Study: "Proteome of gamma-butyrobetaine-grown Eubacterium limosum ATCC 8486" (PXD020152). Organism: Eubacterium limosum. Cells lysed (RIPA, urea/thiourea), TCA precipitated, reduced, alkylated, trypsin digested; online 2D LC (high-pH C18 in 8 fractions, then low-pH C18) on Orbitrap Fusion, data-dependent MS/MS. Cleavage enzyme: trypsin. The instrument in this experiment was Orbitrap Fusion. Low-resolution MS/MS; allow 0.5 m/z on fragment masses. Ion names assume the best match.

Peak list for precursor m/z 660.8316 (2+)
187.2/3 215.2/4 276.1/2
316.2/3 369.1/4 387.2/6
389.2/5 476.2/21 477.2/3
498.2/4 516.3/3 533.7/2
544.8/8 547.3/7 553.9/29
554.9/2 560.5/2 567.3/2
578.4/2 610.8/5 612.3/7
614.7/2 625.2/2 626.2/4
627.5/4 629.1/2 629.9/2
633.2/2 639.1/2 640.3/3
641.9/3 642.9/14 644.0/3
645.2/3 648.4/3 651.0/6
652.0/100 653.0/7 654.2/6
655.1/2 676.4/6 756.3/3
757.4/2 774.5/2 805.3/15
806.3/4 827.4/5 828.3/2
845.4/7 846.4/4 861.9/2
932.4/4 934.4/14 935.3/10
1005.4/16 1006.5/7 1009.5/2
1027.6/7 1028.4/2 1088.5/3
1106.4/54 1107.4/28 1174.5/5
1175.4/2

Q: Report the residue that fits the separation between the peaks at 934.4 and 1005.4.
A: Measured gap 71.0 versus residue mass 71.0: a match to alanine (A).

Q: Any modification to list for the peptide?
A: No, there is none to report.

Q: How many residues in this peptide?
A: 12 residues in total.

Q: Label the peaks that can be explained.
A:
m/z 276.1: y2 +EK
m/z 389.2: y3 +I
m/z 476.2: y4 +S
m/z 547.3: y5 +A
m/z 676.4: y6 +E
m/z 805.3: y7 +E
m/z 934.4: y8 +E
m/z 1005.4: y9 +A
m/z 1106.4: y10 +T
m/z 553.9: y10++
m/z 215.2: b2 +TL
m/z 316.2: b3 +T
m/z 387.2: b4 +A
m/z 516.3: b5 +E
m/z 645.2: b6 +E
m/z 774.5: b7 +E
m/z 845.4: b8 +A
m/z 932.4: b9 +S
m/z 1174.5: b11 +IE
m/z 1088.5: y10-H2O
m/z 369.1: b4-H2O
m/z 498.2: b5-H2O
m/z 756.3: b7-H2O
m/z 827.4: b8-H2O
m/z 1027.6: b10-H2O
m/z 187.2: a2
m/z 652.0: prec-H2O++
m/z 477.2: y4 M+1
m/z 757.4: b7-H2O M+1
m/z 806.3: y7 M+1
m/z 846.4: b8 M+1
m/z 935.3: y8 M+1
m/z 1006.5: y9 M+1
m/z 1028.4: b10-H2O M+1
m/z 1107.4: y10 M+1
m/z 1175.4: b11 M+1

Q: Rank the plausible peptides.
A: TLTAEEEASIEK - 0.99

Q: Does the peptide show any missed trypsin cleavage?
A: Zero.

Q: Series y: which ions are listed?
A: y2, y3, y4, y5, y6, y7, y8, y9 and y10.